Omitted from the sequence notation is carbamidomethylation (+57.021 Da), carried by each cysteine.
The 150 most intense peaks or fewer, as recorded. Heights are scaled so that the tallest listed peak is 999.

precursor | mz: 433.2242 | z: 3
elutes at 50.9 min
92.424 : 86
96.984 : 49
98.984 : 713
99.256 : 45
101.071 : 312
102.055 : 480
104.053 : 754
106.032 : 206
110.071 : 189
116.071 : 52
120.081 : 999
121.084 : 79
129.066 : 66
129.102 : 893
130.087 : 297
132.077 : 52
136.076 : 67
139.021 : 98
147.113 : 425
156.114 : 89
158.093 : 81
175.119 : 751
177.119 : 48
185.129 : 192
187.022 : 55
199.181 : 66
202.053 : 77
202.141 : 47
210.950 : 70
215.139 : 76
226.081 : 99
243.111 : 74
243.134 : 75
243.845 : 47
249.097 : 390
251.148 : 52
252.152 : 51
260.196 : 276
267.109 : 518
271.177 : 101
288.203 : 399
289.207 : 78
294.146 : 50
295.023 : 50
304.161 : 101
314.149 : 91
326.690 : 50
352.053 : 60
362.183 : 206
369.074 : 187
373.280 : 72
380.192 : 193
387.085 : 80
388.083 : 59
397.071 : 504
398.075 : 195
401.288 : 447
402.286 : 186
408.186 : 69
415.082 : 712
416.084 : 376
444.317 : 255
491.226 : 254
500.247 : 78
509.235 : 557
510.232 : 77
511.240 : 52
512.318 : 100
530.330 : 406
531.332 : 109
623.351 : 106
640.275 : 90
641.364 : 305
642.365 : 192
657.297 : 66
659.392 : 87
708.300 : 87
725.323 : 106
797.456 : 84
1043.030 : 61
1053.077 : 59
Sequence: EHLEMQELLR 99%
PTMs: none
Chemical formula: C55H92N16O18S
Precursor mass error: +0.9 ppm
Matched intensity: 43%
Bonds covered: 8 of 9
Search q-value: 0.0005
Residues whose order the peaks leave open: E1-H2
Labelled peaks: {"101.071": "immonium Q", "102.055": "a1", "104.053": "immonium M", "110.071": "immonium H", "158.093": "y1-NH3", "175.119": "y1", "215.139": "internal-LE-CO", "243.134": "internal-LE", "249.097": "b2-H2O", "251.148": "internal-HL", "267.109": "b2", "271.177": "y2-NH3", "288.203": "y2", "289.207": "y2 isotope", "362.183": "b3-H2O", "380.192": "b3", "401.288": "y3", "491.226": "b4-H2O", "509.235": "b4", "512.318": "y4-H2O", "530.330": "y4", "531.332": "y4 isotope", "640.275": "b5", "641.364": "y5-NH3", "642.365": "y5-NH3 isotope"}

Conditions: Sample conditions: organism: Helicobacter pylori. The digestion used trypsin.